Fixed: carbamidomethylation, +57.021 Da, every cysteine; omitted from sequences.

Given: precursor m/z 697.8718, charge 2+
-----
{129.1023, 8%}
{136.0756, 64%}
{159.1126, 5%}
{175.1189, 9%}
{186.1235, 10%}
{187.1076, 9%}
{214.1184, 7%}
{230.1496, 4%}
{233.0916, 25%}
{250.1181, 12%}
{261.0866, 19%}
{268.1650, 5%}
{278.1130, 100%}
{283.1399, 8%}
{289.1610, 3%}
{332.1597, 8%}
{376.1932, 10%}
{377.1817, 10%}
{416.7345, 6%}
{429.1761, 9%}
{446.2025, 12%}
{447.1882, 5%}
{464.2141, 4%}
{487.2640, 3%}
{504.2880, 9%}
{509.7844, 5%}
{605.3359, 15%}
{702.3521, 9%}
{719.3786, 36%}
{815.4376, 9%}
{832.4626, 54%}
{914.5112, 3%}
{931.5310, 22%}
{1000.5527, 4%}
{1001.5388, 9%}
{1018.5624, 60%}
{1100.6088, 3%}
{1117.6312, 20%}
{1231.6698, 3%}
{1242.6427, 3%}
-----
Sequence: YNVSVLNTKSNR
Conf.: secure, 99%
PTMs: none; Calculated monoisotopic mass: 1393.7314 Da; Matched intensity: 89%; Neutral mass: 1393.729 Da; Stretches of unproven order: none
Marked peaks:
y1: 175.1189
y2: 289.1610
y3: 376.1932
y4: 504.2880
y5: 605.3359
y6: 719.3786
y7: 832.4626
y7++: 416.7345
y8: 931.5310
y9: 1018.5624
y9++: 509.7844
y10: 1117.6312
y11: 1231.6698
b2: 278.1130
b3: 377.1817
b4: 464.2141
y4-NH3: 487.2640
y6-NH3: 702.3521
y7-NH3: 815.4376
y8-NH3: 914.5112
y9-H2O: 1000.5527
y10-NH3: 1100.6088
b2-NH3: 261.0866
b4-H2O: 446.2025
b4-NH3: 447.1882
b9-H2O: 1001.5388
a2: 250.1181
internal VS-CO: 159.1126
internal NV-CO: 186.1235
internal VS: 187.1076
internal NV: 214.1184
internal TK: 230.1496
Imm-Y: 136.0756

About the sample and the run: Fragmentation by HCD. These are synthetic peptides, not a digest.